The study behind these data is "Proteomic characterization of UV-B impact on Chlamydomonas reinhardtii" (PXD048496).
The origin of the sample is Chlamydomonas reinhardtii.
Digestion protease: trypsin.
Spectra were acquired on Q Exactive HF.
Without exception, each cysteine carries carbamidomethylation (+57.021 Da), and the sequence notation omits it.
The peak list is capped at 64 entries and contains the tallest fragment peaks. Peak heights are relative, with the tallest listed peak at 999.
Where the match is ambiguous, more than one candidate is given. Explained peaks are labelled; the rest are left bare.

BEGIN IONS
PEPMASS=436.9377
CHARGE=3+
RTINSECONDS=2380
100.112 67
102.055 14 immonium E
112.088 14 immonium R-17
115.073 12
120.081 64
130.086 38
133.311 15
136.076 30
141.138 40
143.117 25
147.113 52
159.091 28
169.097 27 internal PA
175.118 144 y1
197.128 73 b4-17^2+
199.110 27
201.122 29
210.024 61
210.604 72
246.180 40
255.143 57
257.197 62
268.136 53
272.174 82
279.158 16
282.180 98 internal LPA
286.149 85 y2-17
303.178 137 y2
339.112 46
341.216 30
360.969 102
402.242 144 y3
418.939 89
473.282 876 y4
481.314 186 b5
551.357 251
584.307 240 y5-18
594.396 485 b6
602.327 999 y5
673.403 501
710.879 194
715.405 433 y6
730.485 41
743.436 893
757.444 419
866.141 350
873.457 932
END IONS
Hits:
* AKLPALIEAVQR	0.99
Formula: C59H105N17O16 | Mass error: -1.0 ppm | Matched intensity: 46% | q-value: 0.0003 | Organism: Chlamydomonas reinhardtii | Measured neutral mass: 1307.791 Da | Residues the ladder does not order: A1-A5